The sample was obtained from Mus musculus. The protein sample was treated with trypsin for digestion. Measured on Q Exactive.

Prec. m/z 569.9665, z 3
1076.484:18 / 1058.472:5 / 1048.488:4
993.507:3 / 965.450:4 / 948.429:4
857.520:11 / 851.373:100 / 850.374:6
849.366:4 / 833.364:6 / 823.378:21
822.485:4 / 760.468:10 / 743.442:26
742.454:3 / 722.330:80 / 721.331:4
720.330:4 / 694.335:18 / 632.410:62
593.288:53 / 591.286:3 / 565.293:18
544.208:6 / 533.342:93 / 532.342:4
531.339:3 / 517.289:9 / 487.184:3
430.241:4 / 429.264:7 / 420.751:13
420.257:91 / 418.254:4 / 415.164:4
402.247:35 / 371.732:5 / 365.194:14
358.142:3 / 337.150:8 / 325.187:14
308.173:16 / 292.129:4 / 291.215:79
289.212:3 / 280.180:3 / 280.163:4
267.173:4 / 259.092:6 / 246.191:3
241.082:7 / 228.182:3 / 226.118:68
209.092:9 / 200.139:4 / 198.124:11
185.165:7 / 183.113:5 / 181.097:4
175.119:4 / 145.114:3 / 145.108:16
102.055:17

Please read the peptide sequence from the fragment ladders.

With m/z 569.9665 and charge 3+, the precursor has a neutral mass of 1706.878 Da.

Stepping through the y ions from the C-terminus, beginning from water plus a proton (19.018):
y1 291.215: +272.197 = K(+144.10)
y2 420.257: +129.042 = E
y3 533.342: +113.085 = L/I
y4 632.410: +99.068 = V
y5 760.468: +128.058 = Q
y6 857.520: +97.052 = P
Between the last y ion and the whole peptide (MH+): 850.36 = residues left unassigned

We read the b series from the N-terminus, starting from a proton (1.007):
b1 308.173: +307.166 = Y with the terminal +144.10
b2 365.194: +57.021 = G
b4 593.288: +228.094 = a gap (could be D + L/I, or E + V, or M + P, or N + N, in either order)
b5 722.330: +129.042 = E
b6 851.373: +129.043 = E
b7 948.429: +97.056 = P
b8 1076.484: +128.055 = Q

What the steps support is (itraq4)-YG<gap 228.094>EEPQVLEK(itraq4); they leave the rest open. I and L are not distinguished.

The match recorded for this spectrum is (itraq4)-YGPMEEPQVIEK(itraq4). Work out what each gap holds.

The gap of 228.094 is PM, calculated 228.093.
Its calculated mass is 1706.879 Da, and the precursor gives 1706.878.

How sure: near certain
Interpreted peaks: 102.055 immonium E; 145.108 whole tag; 198.124 internal PQ-CO; 226.118 internal PQ; 241.082 internal EE-H2O; 259.092 internal EE; 267.173 y3(2+); 280.180 a1; 291.215 y1; 308.173 b1; 325.187 internal PQV; 358.142 internal PME; 365.194 b2; 371.732 y5-H2O(2+); 402.247 y2-H2O; 415.164 internal GPME; 420.257 y2; 420.751 y6-NH3(2+); 429.264 y6(2+); 487.184 internal PMEE; 533.342 y3; 565.293 a4; 593.288 b4; 632.410 y4; 694.335 a5; 722.330 b5; 742.454 y5-H2O; 743.442 y5-NH3; 760.468 y5; 823.378 a6; 833.364 b6-H2O; 851.373 b6; 857.520 y6; 948.429 b7; 1048.488 a8; 1058.472 b8-H2O; 1076.484 b8